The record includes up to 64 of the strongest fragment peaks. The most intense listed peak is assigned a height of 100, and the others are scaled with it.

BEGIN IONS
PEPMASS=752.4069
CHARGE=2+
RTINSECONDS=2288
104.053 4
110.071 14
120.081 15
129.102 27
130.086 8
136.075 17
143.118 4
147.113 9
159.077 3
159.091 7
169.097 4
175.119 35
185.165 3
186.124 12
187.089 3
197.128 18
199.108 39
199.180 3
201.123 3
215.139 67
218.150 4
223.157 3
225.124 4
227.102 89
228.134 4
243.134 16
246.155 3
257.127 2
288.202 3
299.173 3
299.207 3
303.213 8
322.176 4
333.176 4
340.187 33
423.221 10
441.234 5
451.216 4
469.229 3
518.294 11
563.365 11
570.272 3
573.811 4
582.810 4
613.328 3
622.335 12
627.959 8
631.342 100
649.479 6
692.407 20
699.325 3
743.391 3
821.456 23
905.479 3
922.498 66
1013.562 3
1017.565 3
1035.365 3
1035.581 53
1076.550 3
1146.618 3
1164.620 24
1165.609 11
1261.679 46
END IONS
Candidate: ELPELTEEFIKR - almost certain
Bonds covered: 9 of 11
Fragment annotation: 631.342 -> y10++; 227.102 -> internal PE; 215.139 -> a2; 922.498 -> y7; 1035.581 -> y8; 1261.679 -> y10; 199.108 -> internal PE-CO; 175.119 -> y1; 340.187 -> b3; 1164.620 -> y9; 821.456 -> y6; 692.407 -> y5; 243.134 -> b2; 120.081 -> immonium F; 622.335 -> y10-H2O++; 518.294 -> y8++; 563.365 -> y4; 303.213 -> y2; 441.234 -> a4; 225.124 -> b2-H2O; 582.810 -> y9++; 322.176 -> b3-H2O; 573.811 -> y9-H2O++; 451.216 -> b4-H2O; 905.479 -> y7-NH3; 1146.618 -> y9-H2O; 1017.565 -> y8-H2O; 570.272 -> internal PELTE; 469.229 -> b4

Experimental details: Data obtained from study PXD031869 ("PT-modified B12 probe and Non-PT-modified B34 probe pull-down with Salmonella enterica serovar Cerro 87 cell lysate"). Species of origin: Salmonella enterica subsp. enterica serovar Cerro. Sample conditions: strain: Cerro 87; material: cell lysate pull-down; medium: LB; treatment: PT-modified DNA probe B12 pull-down. Digestion: trypsin. MS instrument: Q Exactive.